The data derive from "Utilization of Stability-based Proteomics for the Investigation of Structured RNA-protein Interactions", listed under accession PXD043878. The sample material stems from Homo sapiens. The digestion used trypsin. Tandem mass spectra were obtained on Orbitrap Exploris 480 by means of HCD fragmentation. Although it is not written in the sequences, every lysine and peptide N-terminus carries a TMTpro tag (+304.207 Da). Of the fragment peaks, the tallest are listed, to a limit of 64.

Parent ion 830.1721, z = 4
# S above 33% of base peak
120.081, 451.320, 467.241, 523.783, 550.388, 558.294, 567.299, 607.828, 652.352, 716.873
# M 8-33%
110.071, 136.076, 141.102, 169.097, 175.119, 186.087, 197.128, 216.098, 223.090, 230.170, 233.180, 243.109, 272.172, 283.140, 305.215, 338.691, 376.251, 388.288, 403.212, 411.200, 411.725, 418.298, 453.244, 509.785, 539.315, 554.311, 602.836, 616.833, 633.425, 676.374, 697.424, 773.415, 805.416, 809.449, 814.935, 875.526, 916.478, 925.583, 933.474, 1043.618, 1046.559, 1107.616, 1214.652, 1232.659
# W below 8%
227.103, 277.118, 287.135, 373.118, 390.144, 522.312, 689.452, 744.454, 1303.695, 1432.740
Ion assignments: 451.32 = y1 +K; 550.39 = y2 +V; 697.42 = y3 +M[Oxidation]; 1107.62 = y7; 554.31 = y7 2+; 376.25 = b1 +A; 539.32 = b2 +Y; 676.37 = b3 +H; 338.69 = b3 2+; 805.42 = b4 +E; 403.21 = b4 2+; 933.47 = b5 +Q; 467.24 = b5 2+; 1046.56 = b6 +L; 523.78 = b6 2+; 567.30 = b7 2+ +S; 1232.66 = b8 +V; 616.83 = b8 2+; 1303.70 = b9 +A; 652.35 = b9 2+; 1432.74 = b10 +E; 716.87 = b10 2+; 773.42 = b11 2+ +I; 916.48 = b14 2+ +TNA; 633.43 = y3-CH4SO; 875.53 = y5-CH4SO; 1043.62 = y7-CH4SO; 522.31 = y7-CH4SO 2+; 558.29 = b7-H2O 2+; 1214.65 = b8-H2O; 607.83 = b8-H2O 2+; 814.94 = b12-H2O 2+; 141.10 = int(PA-CO); 169.10 = int(PA); 186.09 = int(NA); 216.10 = int(TN); 227.10 = int(EP); 243.11 = int(NQ); 277.12 = int(FE); 283.14 = int(PAN); 287.14 = int(TNA); 390.14 = int(NQM[Oxidation]); 411.20 = int(PANQ); 110.07 = imm H; 120.08 = imm F; 136.08 = imm Y; 305.22 = tag ion
Call: AYHEQLSVAEITNACFEPANQM[Oxidation]VK
Conf.: firm, 99%
Modifications: oxidation on M22; Elemental formula: C133[13C]14H231N33[15N]4O45S2; Error: -3.7 ppm; Explained intensity: 85%; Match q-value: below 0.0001; Neutral mass: 3316.659 Da